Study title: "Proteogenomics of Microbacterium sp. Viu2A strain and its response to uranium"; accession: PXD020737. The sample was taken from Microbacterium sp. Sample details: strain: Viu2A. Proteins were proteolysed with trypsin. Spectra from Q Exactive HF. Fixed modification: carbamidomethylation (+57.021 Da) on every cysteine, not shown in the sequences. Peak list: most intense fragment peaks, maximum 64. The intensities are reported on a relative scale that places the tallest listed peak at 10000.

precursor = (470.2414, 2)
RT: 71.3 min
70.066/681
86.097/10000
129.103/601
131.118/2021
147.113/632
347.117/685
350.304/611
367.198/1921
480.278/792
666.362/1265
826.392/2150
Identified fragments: 147.113 [y1 +K], 367.198 [y3 +GY], 480.278 [y4 +L], 666.362 [y5 +W], 826.392 [y6 +C], 129.103 [y1-H2O], 347.117 [internal CW], 86.097 [imm L/I]
Hits:
1. ICWLGYK, 0.99
Mods: only the fixed ones | Elemental formula: C45H66N10O10S | Calculated mass: 938.4684 Da | Intensity explained: 84% | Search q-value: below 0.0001